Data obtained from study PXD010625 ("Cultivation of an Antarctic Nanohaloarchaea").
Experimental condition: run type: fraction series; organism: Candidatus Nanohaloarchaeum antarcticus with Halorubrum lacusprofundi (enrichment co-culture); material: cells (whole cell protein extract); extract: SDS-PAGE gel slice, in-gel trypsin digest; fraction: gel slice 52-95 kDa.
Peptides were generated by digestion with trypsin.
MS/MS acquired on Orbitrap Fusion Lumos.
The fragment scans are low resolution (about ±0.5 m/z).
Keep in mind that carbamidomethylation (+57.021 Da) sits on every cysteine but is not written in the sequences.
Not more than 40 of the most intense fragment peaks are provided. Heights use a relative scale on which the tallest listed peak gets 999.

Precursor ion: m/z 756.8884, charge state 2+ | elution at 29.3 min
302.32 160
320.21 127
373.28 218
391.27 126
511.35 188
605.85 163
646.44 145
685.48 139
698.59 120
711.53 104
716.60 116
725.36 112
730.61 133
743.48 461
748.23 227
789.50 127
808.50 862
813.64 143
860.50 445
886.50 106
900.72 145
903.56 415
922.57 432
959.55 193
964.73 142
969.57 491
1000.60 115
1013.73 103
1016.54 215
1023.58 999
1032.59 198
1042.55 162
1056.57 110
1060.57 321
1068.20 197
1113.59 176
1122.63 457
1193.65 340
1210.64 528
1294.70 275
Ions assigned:
- y(4), 511.35
- y(6), 711.53
- y(7), 808.50
- y(8), 922.57
- y(9), 1023.58
- y(10), 1122.63
- y(11), 1193.65
- y(12), 1294.70
- b(3), 320.21
- b(4), 391.27
- b(9), 903.56
- b(3)-H2O, 302.32
- b(4)-H2O, 373.28
- b(9)-NH3, 886.50
- precursor-H2O++, 748.23
Call: AFTAVTNPTVNSYK
Chance of being right: 0.99
PTMs: none
Formula: C68H105N17O22
Mass error: +0.2 ppm
Explained intensity: 49%
Bonds covered: 9 of 13
Measured neutral mass: 1511.762 Da